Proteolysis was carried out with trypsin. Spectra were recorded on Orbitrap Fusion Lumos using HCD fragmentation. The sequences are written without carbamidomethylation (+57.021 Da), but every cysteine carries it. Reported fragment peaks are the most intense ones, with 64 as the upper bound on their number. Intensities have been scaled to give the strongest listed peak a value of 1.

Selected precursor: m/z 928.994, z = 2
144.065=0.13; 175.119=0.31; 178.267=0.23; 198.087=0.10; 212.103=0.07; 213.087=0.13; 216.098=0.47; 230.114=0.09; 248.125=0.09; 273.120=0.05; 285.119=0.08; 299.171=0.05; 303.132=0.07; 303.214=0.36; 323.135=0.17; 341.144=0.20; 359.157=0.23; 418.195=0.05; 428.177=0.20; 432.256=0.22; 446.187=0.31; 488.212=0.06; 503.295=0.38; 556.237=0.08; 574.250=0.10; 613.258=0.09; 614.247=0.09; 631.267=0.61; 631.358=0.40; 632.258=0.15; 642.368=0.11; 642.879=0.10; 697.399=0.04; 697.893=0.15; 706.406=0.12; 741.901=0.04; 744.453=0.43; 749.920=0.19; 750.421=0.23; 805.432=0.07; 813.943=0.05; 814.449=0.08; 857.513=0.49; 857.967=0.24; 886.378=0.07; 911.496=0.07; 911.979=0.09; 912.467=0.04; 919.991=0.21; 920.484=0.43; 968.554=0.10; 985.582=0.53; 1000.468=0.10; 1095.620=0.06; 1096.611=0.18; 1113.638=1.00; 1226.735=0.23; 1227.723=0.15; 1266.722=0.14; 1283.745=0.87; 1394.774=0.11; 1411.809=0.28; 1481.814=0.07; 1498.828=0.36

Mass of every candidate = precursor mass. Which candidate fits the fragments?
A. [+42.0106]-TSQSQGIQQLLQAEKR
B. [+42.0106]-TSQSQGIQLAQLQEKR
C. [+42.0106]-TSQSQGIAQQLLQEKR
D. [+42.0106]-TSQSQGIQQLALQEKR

The answer is A, [+42.0106]-TSQSQGIQQLLQAEKR. Totals of matched b and y ions: 22 for A, 18 for B, 17 for C and 20 for D.

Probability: 0.99
Interpreted peaks: 175.12: y1, 303.21: y2, 432.26: y3, 503.30: y4, 631.36: y5, 857.51: y7, 985.58: y8, 1113.64: y9, 1226.74: y10, 1283.75: y11, 642.37: y11++, 1411.81: y12, 706.41: y12++, 1498.83: y13, 749.92: y13++, 813.94: y14++, 144.07: b1, 359.16: b3, 446.19: b4, 574.25: b5, 631.27: b6, 1000.47: b9, 968.55: y8-NH3, 1095.62: y9-H2O, 1096.61: y9-NH3, 1266.72: y11-NH3, 1394.77: y12-NH3, 697.40: y12-H2O++, 697.89: y12-NH3++, 1481.81: y13-NH3, 805.43: y14-NH3++, 213.09: b2-H2O, 341.14: b3-H2O, 428.18: b4-H2O, 556.24: b5-H2O, 613.26: b6-H2O, 614.25: b6-NH3, 418.20: a4, 919.99: precursor-H2O++, 920.48: precursor-NH3++, 198.09: SQ-H2O internal, 216.10: SQ internal, 273.12: SQG internal, 285.12: SQS-H2O internal, 299.17: QGI internal, 303.13: SQS internal, 750.42: y13++ isotope, 814.45: y14++ isotope